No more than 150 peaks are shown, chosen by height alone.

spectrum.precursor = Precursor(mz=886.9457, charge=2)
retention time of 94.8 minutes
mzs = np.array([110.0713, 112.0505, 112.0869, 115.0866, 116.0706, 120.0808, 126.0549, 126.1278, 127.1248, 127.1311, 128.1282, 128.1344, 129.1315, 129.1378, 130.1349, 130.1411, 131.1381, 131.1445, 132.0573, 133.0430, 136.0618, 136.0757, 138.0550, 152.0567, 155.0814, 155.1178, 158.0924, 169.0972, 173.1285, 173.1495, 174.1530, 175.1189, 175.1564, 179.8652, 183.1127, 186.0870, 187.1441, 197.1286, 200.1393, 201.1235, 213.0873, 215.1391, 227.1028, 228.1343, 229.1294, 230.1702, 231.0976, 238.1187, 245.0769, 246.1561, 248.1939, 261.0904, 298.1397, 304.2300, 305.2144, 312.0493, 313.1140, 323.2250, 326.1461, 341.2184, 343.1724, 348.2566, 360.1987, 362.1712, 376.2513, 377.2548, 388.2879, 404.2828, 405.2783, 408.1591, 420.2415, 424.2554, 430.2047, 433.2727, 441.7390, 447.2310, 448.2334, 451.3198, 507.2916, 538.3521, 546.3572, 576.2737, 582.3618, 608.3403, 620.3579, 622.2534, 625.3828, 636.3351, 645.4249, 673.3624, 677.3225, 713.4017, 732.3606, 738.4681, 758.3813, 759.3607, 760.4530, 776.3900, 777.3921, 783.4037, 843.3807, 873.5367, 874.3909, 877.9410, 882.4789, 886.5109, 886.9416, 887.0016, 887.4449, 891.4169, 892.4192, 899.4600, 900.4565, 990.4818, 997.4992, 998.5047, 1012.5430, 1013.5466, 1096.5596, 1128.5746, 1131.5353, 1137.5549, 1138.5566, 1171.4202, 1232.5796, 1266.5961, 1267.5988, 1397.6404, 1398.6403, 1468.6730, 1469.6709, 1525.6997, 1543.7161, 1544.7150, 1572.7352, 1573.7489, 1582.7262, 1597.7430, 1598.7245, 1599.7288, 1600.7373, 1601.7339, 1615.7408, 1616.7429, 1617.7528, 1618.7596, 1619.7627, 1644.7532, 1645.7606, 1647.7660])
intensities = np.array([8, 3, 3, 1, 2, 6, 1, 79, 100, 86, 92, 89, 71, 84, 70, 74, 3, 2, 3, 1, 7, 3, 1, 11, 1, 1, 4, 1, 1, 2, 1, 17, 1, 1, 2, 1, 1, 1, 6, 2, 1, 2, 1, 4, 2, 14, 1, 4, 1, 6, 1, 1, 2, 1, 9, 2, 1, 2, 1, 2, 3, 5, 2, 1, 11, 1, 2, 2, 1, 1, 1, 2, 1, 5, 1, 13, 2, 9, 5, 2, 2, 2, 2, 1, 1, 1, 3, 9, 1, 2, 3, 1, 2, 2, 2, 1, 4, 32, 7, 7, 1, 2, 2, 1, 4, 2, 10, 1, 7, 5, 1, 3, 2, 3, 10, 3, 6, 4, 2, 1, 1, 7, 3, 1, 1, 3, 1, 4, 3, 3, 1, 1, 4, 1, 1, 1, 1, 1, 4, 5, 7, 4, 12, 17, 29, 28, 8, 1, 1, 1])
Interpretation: (tmtpro)-AMEFVDVTESNAR
Posterior probability: 0.99
Other candidates: -
Formula: C69[13C]7H122N18[15N]2O26S; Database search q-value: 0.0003; Protein: Glutamine amidotransferase-like class 1 domain-containing protein 1 (GATD1, Q8NB37); Location: 50-62; Measured neutral mass: 1771.877 Da; Order taken from the database: none
Annotated peaks: 112.0869 immonium R-NH3, 120.0808 immonium F, 126.1278 tag reporter, 127.1248 tag reporter, 127.1311 tag reporter, 128.1282 tag reporter, 128.1344 tag reporter, 129.1315 tag reporter, 129.1378 tag reporter, 130.1349 tag reporter, 130.1411 tag reporter, 131.1381 tag reporter, 131.1445 tag reporter, 158.0924 y1-NH3, 173.1285 int(VT-CO), 175.1189 y1, 183.1127 int(VT-H2O), 186.0870 int(NA), 201.1235 int(VT), 213.0873 int(TE-H2O), 229.1294 y2-NH3, 231.0976 int(TE), 246.1561 y2, 261.0904 int(ME), 305.2144 tag ion, 343.1724 y3-NH3, 348.2566 a1, 360.1987 y3, 362.1712 int(FVD), 376.2513 b1, 377.2548 b1 13C, 408.1591 int(MEF), 430.2047 y4-NH3, 447.2310 y4, 448.2334 y4 13C, 507.2916 b2, 576.2737 y5, 608.3403 a3, 636.3351 b3, 677.3225 y6, 758.3813 y7-H2O, 759.3607 y7-NH3, 776.3900 y7, 777.3921 y7 13C, 783.4037 b4, 874.3909 y8-NH3, 877.9410 prec-H2O(2+), 882.4789 b5, 886.9416 prec(2+), 887.4449 prec(2+) 13C, 891.4169 y8, 892.4192 y8 13C, 990.4818 y9, 997.4992 b6, 998.5047 b6 13C, 1096.5596 b7, 1137.5549 y10, 1138.5566 y10 13C, 1266.5961 y11, 1267.5988 y11 13C, 1397.6404 y12, 1398.6403 y12 13C

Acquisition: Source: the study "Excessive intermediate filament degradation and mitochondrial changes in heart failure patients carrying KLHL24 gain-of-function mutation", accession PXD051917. The sample was sourced from Homo sapiens. Peptides were produced with trypsin as the protease. Setup: Orbitrap Exploris 480, HCD.